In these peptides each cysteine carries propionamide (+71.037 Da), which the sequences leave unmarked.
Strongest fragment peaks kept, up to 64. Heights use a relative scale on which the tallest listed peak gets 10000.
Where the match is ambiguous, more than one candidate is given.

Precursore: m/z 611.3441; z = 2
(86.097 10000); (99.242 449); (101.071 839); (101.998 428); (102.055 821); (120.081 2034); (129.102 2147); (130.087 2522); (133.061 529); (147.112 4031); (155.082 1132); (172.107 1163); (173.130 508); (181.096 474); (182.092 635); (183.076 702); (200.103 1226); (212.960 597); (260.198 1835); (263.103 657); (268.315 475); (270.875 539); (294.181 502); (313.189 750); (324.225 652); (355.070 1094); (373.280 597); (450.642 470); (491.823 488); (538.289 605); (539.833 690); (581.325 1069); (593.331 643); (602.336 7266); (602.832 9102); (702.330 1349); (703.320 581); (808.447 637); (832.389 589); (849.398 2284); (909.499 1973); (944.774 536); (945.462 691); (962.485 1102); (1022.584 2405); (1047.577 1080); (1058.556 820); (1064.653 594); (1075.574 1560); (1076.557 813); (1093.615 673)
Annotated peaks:
147.112,y(1) +K
260.198,y(2) +L
373.280,y(3) +I
581.325,y(5) +GE(+21.98)
808.447,y(7) +NI
909.499,y(8) +T
1022.584,y(9) +L
1093.615,y(10) +A
200.103,b(2) +QA
313.189,b(3) +L
849.398,b(8)
962.485,b(9) +I
1075.574,b(10) +L
129.102,y(1)-H2O
130.087,y(1)-NH3
182.092,b(2)-H2O
183.076,b(2)-NH3
832.389,b(8)-NH3
945.462,b(9)-NH3
1058.556,b(10)-NH3
101.071,a(1)
172.107,a(2)
1047.577,a(10)
602.336,parent-H2O 2+
602.832,parent-NH3 2+
86.097,imm(L/I)
Peptide call: QALTNIGEILK with a sodium ion in place of a proton (+21.982 Da) (unlocalised)
Est. probability: 0.90
Protein match: 2-iminobutanoate/2-iminopropanoate deaminase (RIDA, Q3T114)
Taxon: Bos taurus

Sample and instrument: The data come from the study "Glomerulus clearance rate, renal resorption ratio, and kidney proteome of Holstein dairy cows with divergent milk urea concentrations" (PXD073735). Organism(s): Bos taurus. Proteins were proteolysed with trypsin. Acquired on Q Exactive HF.